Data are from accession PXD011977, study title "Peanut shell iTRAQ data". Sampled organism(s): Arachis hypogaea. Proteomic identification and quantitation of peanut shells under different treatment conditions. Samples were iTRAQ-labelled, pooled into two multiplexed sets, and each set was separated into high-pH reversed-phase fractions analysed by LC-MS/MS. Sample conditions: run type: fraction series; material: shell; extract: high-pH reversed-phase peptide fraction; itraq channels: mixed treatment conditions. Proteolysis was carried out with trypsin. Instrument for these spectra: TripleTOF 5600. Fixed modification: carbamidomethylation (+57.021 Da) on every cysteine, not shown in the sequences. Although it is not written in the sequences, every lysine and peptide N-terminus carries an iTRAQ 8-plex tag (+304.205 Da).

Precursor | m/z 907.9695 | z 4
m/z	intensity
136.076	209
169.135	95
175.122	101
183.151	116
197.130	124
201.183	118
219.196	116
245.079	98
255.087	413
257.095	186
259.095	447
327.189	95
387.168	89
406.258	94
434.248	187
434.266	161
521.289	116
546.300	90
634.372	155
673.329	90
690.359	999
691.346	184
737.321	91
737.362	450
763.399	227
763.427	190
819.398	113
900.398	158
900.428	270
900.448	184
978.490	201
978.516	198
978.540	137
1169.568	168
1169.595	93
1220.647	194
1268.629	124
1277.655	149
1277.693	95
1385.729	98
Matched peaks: y1 175.122; y6 690.359; y7 819.398; b1 406.258; b4 737.362; b5 900.428; b10 1385.729; y6-NH3 673.329; b8-H2O 1169.568; b9-H2O 1268.629; Y immonium 136.076
Top hit: TESDYLSSVVQPLAPVQGGEFSTLEPPSFSR - 60% / anything else - 40%